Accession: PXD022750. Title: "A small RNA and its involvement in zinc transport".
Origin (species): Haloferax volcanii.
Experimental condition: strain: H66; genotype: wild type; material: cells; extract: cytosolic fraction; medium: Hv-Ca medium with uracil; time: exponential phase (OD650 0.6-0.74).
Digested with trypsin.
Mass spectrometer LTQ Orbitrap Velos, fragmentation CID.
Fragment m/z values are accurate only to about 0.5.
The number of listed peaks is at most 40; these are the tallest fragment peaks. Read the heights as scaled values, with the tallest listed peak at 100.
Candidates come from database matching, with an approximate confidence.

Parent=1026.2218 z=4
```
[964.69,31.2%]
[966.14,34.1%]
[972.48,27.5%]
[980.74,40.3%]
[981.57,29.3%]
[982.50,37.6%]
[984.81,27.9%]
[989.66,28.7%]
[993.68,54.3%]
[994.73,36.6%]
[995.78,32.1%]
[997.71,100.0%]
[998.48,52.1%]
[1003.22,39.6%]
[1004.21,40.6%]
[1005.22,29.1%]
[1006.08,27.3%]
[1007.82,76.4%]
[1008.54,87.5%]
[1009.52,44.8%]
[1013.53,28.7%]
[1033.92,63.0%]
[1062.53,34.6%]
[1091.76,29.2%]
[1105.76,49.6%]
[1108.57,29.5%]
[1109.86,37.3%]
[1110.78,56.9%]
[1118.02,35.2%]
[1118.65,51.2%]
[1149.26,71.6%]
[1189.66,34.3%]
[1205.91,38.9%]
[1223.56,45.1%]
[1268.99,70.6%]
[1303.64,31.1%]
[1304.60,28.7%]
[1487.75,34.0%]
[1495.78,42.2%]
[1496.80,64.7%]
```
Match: ITDSEILTSSGGDVTGSAISSSDAGNLYVNADYNYESAEK via the M+1 peak
Probability: 0.40
Close rivals: ITDSEILTSSGGDVTGSAISSSDAGN(deam)LYVNADYNYESAEK, probability 0.10
Measured neutral mass: 4100.858 Da (M+1 peak)
Fragment matches under the best match: 1003.22 is y8, 1033.92 is b22(2+), 1105.76 is y20(2+), 1118.65 is y9, 1149.26 is y21(2+), 1189.66 is y10, 1205.91 is y22(2+), 1268.99 is b27(2+), 1303.64 is y11, 1304.60 is y11 iso1